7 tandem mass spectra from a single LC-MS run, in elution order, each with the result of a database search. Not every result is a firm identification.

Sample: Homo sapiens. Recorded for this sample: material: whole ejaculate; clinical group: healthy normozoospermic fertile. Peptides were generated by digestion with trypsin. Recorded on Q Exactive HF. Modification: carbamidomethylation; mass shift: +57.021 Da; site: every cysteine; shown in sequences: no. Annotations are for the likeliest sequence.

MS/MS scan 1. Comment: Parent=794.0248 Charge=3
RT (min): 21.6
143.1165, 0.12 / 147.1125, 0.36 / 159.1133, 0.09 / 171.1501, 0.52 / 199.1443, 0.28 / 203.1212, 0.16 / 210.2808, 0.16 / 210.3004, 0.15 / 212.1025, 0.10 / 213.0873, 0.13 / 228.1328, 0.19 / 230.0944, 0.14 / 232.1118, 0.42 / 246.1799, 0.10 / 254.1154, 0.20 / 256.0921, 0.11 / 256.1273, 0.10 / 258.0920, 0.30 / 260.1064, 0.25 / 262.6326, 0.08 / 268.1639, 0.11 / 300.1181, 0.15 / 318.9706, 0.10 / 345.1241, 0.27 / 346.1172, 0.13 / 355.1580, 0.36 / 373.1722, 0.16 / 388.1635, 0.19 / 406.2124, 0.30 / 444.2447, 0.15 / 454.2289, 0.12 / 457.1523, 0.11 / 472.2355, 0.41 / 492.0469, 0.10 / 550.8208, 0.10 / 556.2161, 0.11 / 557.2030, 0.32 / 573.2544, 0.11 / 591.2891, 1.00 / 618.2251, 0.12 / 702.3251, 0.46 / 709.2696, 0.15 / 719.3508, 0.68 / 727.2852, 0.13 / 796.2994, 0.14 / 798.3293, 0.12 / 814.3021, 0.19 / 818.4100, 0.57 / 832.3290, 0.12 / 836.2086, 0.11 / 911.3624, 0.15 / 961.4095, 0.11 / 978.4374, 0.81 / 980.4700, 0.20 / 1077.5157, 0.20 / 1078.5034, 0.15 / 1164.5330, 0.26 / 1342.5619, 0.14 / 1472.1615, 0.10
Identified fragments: 147.11 -> y1 +K | 246.18 -> y2 +V | 406.21 -> y3 +C | 591.29 -> y5 +GQ | 719.35 -> y6 +Q | 818.41 -> y7 +V | 978.44 -> y8 +C | 1077.52 -> y9 +V | 1164.53 -> y10 +S | 199.14 -> b2 +VV | 472.24 -> b5 +DGT | 702.33 -> y6-NH3 | 961.41 -> y8-NH3 | 454.23 -> b5-H2O | 798.33 -> b8-H2O | 171.15 -> a2 | 444.24 -> a5 | 213.09 -> int(PD) | 228.13 -> int(VQ) | 232.11 -> int(VC-CO) | 256.13 -> int(GTP) | 260.11 -> int(VC) | 300.12 -> int(SPD) | 345.12 -> int(PCS) | 346.12 -> int(GQC) | 373.17 -> int(VDGT) | 388.16 -> int(CVQ) | 557.20 -> int(PCSPD)
Interpretation: VVDGTPCSPDSTSVCVQGQCVK
P(correct): 99%
Precursor mass error: +0.9 ppm | Intensity explained: 67% | Measured neutral mass: 2379.053 Da | Order taken from the database: D3-T5, P6-T12, G18-Q19

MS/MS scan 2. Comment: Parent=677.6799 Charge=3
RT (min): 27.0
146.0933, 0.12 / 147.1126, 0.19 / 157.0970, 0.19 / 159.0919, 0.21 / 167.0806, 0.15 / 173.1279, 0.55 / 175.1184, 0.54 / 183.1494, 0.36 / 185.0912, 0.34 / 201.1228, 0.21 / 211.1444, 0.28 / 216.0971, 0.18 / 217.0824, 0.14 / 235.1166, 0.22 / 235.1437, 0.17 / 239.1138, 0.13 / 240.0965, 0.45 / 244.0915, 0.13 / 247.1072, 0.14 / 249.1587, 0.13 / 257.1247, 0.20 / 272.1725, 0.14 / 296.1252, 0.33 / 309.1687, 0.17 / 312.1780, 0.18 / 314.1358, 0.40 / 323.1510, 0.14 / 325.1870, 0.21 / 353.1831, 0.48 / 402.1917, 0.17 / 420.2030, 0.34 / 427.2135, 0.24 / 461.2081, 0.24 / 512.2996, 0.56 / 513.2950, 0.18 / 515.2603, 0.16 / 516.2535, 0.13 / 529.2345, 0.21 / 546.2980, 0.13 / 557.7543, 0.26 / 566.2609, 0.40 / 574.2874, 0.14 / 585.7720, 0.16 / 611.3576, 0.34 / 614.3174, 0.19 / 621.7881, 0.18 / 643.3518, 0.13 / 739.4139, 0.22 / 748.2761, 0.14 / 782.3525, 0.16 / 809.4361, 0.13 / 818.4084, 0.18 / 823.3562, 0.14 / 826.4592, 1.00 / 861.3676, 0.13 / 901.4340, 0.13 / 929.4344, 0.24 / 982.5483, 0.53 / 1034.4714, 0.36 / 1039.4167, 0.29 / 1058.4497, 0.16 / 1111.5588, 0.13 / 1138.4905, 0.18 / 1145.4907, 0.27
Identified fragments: 175.12 -> y1 +R | 312.18 -> y2 +H | 512.30 -> y4 +SL | 611.36 -> y5 +V | 739.41 -> y6 +Q | 826.46 -> y7 +S | 982.55 -> y9 +GV | 257.12 -> b2 +QQ | 809.44 -> y7-NH3 | 239.11 -> b2-H2O | 240.10 -> b2-NH3 | 353.18 -> b3-NH3 | 515.26 -> b4-H2O | 516.25 -> b4-NH3
Interpretation: QQLYVSSNEGVSQVSLHR
P(correct): 90%
Precursor mass error: -0.1 ppm | Intensity explained: 32% | Measured neutral mass: 2030.018 Da | Order taken from the database: L3-E9, G10-V11, S15-L16

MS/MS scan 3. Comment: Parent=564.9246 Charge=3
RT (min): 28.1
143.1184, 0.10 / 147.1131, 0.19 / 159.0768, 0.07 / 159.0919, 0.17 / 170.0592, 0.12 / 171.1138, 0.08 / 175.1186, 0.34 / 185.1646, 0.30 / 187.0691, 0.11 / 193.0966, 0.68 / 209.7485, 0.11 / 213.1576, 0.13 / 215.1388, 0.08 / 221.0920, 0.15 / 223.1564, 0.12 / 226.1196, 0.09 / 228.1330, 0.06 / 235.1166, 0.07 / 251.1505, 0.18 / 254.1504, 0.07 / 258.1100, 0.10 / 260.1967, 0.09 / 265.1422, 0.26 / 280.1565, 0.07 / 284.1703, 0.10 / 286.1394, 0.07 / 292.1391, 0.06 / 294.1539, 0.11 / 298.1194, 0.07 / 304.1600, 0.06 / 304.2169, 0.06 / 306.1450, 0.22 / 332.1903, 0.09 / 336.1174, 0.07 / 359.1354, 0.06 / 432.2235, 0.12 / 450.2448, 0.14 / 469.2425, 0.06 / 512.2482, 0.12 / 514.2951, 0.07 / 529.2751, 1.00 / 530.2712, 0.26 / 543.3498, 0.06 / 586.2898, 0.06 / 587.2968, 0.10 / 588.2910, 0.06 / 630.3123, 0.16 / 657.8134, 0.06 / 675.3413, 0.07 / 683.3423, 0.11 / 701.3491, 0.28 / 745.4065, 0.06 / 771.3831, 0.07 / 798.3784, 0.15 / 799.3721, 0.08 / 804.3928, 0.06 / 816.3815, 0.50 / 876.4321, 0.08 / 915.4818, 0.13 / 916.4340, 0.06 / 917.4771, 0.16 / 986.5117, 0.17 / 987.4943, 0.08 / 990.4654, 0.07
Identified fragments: 175.12 -> y1 +R | 304.16 -> y2 +E | 432.22 -> y3 +Q | 529.28 -> y4 +P | 265.14 -> y4²⁺ | 630.31 -> y5 +T | 701.35 -> y6 +A | 816.38 -> y7 +D | 221.09 -> b2 +GY | 336.12 -> b3 +D | 512.25 -> y4-NH3 | 683.34 -> y6-H2O | 798.38 -> y7-H2O | 799.37 -> y7-NH3 | 193.10 -> a2 | 143.12 -> int(AV-CO) | 159.08 -> int(DA-CO) | 171.11 -> int(AV) | 187.07 -> int(DA) | 226.12 -> int(PQ) | 258.11 -> int(QE) | 286.14 -> int(AVD) | 359.14 -> int(DGW) | 159.09 -> immonium W
Interpretation: GYDGWQAVDATPQER
P(correct): 99%
Precursor mass error: -1.2 ppm | Intensity explained: 54% | Measured neutral mass: 1691.752 Da | Order taken from the database: G1-Y2, G4-V8

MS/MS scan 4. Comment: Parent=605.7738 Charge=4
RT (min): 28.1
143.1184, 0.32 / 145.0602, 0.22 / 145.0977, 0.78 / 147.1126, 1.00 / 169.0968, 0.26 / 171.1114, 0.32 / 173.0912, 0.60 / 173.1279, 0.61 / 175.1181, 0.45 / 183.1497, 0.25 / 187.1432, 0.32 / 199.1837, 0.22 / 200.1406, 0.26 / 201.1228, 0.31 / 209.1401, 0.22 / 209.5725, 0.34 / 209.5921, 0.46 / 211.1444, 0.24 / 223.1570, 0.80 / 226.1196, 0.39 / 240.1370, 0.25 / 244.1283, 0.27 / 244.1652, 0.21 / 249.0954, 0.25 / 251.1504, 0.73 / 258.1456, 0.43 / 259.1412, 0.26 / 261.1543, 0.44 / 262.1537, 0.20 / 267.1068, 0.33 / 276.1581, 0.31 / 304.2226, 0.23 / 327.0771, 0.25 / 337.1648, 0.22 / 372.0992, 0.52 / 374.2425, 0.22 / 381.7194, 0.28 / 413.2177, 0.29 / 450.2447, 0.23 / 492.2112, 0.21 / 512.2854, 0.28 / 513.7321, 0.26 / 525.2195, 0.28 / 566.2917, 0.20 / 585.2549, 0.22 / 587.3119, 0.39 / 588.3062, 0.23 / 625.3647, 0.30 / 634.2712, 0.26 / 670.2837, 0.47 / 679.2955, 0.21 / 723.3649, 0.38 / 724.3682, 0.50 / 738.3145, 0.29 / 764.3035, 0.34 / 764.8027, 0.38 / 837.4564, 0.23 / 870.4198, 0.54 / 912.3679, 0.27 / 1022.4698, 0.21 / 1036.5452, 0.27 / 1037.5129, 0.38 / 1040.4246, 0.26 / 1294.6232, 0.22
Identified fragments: 147.11 -> y1 +K | 276.16 -> y2 +E | 413.22 -> y3 +H | 512.29 -> y4 +V | 625.36 -> y5 +I | 381.72 -> y6²⁺ +H | 145.06 -> b2 +GS | 912.37 -> b9 | 525.22 -> b10²⁺ +H | 634.27 -> b12²⁺ +FA | 764.30 -> b14²⁺ +ME | 258.15 -> y2-H2O | 764.80 -> b14²⁺ iso1
Interpretation: GSEHSLDGEHFAMEMHIVHEK
P(correct): 99%
Precursor mass error: -1.0 ppm | Intensity explained: 21% | Measured neutral mass: 2419.066 Da | Order taken from the database: G1-S2, E3-E9, F11-A12, M13-E14

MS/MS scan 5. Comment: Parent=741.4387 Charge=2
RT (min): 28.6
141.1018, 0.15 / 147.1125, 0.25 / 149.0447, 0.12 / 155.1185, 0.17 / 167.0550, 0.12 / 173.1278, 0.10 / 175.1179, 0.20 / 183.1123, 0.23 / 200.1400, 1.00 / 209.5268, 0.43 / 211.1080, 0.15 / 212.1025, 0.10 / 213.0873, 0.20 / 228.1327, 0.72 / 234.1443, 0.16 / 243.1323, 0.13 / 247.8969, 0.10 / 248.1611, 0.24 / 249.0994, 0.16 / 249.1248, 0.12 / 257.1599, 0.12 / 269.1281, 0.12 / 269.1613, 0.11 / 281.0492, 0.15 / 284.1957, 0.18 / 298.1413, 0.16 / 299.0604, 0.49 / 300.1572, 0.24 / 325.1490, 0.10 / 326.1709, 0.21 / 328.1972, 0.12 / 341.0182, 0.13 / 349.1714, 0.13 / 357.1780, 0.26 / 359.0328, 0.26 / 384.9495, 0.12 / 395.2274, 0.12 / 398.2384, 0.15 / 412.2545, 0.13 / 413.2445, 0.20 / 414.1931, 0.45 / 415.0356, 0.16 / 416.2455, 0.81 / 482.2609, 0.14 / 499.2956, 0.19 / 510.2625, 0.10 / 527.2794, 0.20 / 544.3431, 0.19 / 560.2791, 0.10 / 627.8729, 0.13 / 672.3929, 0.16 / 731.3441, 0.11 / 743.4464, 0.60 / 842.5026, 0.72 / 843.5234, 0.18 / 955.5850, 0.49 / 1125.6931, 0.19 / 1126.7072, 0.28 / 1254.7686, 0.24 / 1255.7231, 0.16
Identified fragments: 147.11 -> y1 +K | 248.16 -> y2 +T | 416.25 -> y4 +PA | 544.34 -> y5 +K | 672.39 -> y6 +Q | 743.45 -> y7 +A | 842.50 -> y8 +V | 955.59 -> y9 +I | 1125.69 -> y11 +GI | 627.87 -> y12²⁺ +E | 228.13 -> b2 +NL | 357.18 -> b3 +E | 414.19 -> b4 +G | 527.28 -> b5 +I | 398.24 -> y4-H2O | 413.24 -> y8-NH3²⁺ | 211.11 -> b2-NH3 | 510.26 -> b5-NH3 | 200.14 -> a2 | 243.13 -> int(LE) | 257.16 -> int(QK) | 284.20 -> int(GII) | 328.20 -> int(AQK) | 412.25 -> int(IVAQ)
Interpretation: NLEGIIVAQKPATK
P(correct): 99%
Precursor mass error: +1.0 ppm | Intensity explained: 55% | Measured neutral mass: 1480.863 Da | Order taken from the database: N1-L2, P11-A12

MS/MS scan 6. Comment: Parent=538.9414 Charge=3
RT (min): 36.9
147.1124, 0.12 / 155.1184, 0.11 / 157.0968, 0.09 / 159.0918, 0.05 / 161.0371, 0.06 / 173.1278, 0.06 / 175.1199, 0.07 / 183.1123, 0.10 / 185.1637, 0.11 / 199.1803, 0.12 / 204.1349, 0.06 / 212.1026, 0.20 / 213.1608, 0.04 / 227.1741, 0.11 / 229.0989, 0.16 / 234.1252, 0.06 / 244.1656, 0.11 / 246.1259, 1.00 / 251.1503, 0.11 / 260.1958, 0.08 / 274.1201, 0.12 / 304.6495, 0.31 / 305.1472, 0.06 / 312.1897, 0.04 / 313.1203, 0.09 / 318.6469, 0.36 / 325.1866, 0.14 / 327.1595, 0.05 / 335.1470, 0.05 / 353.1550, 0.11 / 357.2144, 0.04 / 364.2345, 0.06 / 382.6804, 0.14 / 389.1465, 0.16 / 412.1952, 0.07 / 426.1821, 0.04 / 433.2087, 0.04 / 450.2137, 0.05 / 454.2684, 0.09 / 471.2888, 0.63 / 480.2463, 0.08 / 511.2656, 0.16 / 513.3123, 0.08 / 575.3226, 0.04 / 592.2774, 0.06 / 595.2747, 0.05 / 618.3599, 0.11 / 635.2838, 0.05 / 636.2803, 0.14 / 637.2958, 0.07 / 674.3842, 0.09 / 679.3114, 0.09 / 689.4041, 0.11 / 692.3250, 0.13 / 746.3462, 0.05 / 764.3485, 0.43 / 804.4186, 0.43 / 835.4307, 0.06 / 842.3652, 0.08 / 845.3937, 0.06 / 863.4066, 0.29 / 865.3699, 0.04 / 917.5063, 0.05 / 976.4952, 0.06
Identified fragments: 147.11 -> y1 +K | 204.13 -> y2 +G | 592.28 -> y5 +CVE | 679.31 -> y6 +S | 842.37 -> y7 +Y | 575.32 -> b5 | 674.38 -> b6 +V
Interpretation: KIEFGVVYSCVEGK
P(correct): 80%
Measured neutral mass: 1613.802 Da
Probable second peptide in the scan: IHIM[Oxidation]PSLNPDGFEK [z=3] - 251.15 -> b2 | 364.23 -> b3 | 480.25 -> y4 | 595.27 -> y5 | 692.33 -> y6

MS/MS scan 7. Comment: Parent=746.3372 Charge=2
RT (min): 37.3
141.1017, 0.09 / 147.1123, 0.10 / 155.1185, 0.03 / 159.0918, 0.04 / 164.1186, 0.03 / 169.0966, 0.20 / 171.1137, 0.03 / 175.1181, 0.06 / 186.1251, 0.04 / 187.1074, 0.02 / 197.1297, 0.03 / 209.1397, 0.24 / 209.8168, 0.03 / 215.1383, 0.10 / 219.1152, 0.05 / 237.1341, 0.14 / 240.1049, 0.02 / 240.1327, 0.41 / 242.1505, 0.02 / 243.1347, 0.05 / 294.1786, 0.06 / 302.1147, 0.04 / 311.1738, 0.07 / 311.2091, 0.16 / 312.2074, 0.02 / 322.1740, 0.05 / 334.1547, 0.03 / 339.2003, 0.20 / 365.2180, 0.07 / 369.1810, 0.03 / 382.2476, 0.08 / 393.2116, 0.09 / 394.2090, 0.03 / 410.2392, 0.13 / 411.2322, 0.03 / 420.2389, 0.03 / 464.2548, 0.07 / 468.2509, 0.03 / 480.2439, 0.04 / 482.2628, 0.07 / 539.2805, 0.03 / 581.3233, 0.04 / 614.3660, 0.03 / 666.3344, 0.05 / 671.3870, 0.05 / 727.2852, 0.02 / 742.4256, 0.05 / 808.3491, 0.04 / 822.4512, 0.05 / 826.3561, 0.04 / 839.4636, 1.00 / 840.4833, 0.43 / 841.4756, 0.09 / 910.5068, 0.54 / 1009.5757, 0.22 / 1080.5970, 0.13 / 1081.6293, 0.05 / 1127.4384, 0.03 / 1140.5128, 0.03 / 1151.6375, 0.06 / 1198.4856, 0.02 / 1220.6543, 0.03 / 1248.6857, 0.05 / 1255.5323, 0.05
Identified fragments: 147.11 -> y1 +K | 294.18 -> y2 +F | 365.22 -> y3 +A | 480.24 -> y4 +D | 666.33 -> y5 +W | 1140.51 -> y9 | 1255.53 -> y10 +D | 237.13 -> b2 +HV | 727.29 -> b6 | 826.36 -> b7 +V | 1127.44 -> b9 +WD | 1198.49 -> b10 +A | 334.15 -> b3-H2O | 808.35 -> b7-H2O | 209.14 -> a2 | 159.09 -> immonium W
Interpretation: HVDCQSVWDAFK
P(correct): 99%
Precursor mass error: -0.9 ppm | Intensity explained: 16% | Measured neutral mass: 1490.660 Da | Order taken from the database: H1-V2, C4-S6